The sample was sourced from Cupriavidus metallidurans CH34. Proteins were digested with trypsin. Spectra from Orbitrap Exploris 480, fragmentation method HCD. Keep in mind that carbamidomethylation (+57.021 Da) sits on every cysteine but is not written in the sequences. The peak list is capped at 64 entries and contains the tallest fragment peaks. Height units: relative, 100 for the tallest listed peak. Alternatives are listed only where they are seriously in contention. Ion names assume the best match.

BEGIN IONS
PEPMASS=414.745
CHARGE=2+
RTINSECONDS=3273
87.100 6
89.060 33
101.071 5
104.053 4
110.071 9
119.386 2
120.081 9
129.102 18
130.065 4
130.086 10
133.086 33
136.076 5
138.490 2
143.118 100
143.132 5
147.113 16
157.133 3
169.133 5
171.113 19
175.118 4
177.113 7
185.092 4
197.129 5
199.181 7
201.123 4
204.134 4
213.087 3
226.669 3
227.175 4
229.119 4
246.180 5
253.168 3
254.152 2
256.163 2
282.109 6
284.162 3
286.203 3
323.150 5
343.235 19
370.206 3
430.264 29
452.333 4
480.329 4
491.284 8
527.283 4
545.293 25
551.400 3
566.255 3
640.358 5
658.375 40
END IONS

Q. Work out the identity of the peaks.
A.
- 129.102: y1-H2O
- 130.086: y1-NH3
- 143.118: a2
- 147.113: y1
- 169.133: int. PV-CO
- 171.113: b2
- 185.092: int. SP
- 197.129: int. PV
- 199.181: int. LL-CO
- 201.123: int. LD-CO
- 227.175: int. LL
- 229.119: int. LD
- 246.180: y2
- 284.162: int. SPV
- 343.235: y3
- 430.264: y4
- 527.283: y5-H2O
- 545.293: y5
- 640.358: y6-H2O
- 658.375: y6

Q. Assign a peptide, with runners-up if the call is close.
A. GLLDSPVK
Certainty: almost certain

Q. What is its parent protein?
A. Diaminopimelate epimerase (dapF, Q1LS37), residues 241 to 248.

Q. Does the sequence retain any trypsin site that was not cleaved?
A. There are none.

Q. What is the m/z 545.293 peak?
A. m/z 545.293 = y5; the last 5 residues (DSPVK), charge 1+.